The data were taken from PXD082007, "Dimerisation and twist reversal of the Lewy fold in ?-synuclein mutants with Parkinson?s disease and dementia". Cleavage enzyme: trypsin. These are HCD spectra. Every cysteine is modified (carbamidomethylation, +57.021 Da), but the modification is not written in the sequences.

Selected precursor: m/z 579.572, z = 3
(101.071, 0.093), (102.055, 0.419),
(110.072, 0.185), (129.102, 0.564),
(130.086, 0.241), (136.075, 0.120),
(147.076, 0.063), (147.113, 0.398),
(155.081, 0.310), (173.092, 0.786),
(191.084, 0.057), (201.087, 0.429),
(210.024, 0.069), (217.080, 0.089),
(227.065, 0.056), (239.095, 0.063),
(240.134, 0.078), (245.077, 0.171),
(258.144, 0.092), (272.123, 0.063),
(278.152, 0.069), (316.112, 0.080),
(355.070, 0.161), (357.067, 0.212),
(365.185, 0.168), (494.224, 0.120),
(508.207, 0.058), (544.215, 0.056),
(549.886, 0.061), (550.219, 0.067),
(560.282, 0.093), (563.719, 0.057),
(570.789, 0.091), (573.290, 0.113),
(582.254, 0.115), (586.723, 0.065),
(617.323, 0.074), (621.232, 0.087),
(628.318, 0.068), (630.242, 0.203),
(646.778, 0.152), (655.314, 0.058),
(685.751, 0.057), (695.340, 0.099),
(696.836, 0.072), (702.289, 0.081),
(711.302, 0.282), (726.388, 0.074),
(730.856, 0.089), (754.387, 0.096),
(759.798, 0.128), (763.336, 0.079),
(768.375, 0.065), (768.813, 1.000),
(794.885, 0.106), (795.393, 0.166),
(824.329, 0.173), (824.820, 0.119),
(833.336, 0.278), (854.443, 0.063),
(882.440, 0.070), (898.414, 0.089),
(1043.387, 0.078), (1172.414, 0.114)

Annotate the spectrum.
y1	147.113
y2	278.152
y3	365.185
y4	494.224
y9^2+	582.254
y10^2+	646.778
y11^2+	711.302
y12^2+	768.813
y13^2+	833.336
b2	201.087
b3	316.112
y1-H2O	129.102
y1-NH3	130.086
y11-H2O^2+	702.289
y12-H2O^2+	759.798
y13-H2O^2+	824.329
y13-NH3^2+	824.820
a2	173.092
internal-ES	217.080
internal-ED-H2O	227.065
internal-ED	245.077
immonium E	102.055
immonium H	110.072

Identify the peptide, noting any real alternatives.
{"AEDEEMNRMHESMK": "99%"}

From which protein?
Guanine nucleotide-binding protein G(i) subunit alpha-3 (GNAI3, P08754), residues 235 to 248; number of other genes with the same peptide: 2.

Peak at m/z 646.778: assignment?
The ion y10^2+ gives the peak at m/z 646.778; it corresponds to the last 10 residues (EMNRMHESMK), charge 2+.

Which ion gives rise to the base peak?
The peak at m/z 768.813 is y12^2+: the last 12 residues (DEEMNRMHESMK), charge 2+.